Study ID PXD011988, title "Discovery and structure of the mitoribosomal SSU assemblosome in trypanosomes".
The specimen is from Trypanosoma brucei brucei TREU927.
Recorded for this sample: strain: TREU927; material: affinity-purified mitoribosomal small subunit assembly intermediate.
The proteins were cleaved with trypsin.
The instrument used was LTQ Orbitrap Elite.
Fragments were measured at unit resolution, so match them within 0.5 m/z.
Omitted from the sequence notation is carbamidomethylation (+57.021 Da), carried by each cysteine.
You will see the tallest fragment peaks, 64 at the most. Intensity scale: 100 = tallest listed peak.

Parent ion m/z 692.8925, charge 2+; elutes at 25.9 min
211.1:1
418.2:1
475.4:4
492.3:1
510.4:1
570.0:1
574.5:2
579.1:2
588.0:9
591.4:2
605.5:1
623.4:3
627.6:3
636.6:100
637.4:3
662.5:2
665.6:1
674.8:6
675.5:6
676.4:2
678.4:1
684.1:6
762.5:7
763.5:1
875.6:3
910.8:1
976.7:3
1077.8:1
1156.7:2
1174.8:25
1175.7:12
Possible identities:
  IPPTTLSTVGSGVR - 0.99
PTMs: none; Theoretical neutral mass: 1383.7722 Da; Mass error: -1.2 ppm; Cleavages seen: 8 of 13; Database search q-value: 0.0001; Species: Trypanosoma brucei
What each peak is: y5 at 475.4, y6 at 574.5, y7 at 675.5, y8 at 762.5, y9 at 875.6, y10 at 976.7, y12 at 1174.8, y12^2 at 588.0, y13^2 at 636.6, b5 at 510.4, b6 at 623.4, y12-H2O at 1156.7, y13-H2O^2 at 627.6, p-H2O^2 at 684.1, y7+i at 676.4, y8+i at 763.5, y12+i at 1175.7